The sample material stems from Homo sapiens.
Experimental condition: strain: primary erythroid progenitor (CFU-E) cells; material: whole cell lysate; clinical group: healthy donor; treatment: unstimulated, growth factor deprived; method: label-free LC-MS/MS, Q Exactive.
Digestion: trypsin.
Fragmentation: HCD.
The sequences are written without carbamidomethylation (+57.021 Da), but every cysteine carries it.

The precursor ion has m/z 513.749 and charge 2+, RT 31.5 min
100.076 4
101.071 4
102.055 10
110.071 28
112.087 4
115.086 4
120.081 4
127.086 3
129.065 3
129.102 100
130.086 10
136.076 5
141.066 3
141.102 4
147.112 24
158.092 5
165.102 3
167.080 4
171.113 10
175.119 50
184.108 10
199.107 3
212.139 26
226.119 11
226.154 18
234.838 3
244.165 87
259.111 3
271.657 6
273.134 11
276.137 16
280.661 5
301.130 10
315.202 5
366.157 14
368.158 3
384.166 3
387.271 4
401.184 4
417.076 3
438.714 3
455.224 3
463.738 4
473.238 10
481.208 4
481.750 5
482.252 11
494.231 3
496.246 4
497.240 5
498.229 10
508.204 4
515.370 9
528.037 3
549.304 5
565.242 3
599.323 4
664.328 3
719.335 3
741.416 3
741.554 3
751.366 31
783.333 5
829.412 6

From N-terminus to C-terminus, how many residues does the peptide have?
Residues: 9.

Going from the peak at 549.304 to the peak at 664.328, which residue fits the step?
The spacing of 115.024 matches aspartate (D), whose residue mass is 115.027.

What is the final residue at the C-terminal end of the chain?
K (lysine).

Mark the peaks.
immonium F at 120.081; y(1)-H2O+ at 129.102; y(1)-NH3+ at 130.086; y(1)+ at 147.112; b(2)-CH4SO+ at 212.139; y(2)-H2O+ at 226.154; y(2)+ at 244.165; b(2)-NH3+ at 259.111; b(2)+ at 276.137; y(3)+ at 315.202; p-CH4SO++ at 481.750; y(5)+ at 549.304; y(6)+ at 664.328; b(7)-CH4SO+ at 719.335; y(7)+ at 751.366; b(7)+ at 783.333

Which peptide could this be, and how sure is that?
M(+15.99)KSDSFAPK
Chance of being right: 99%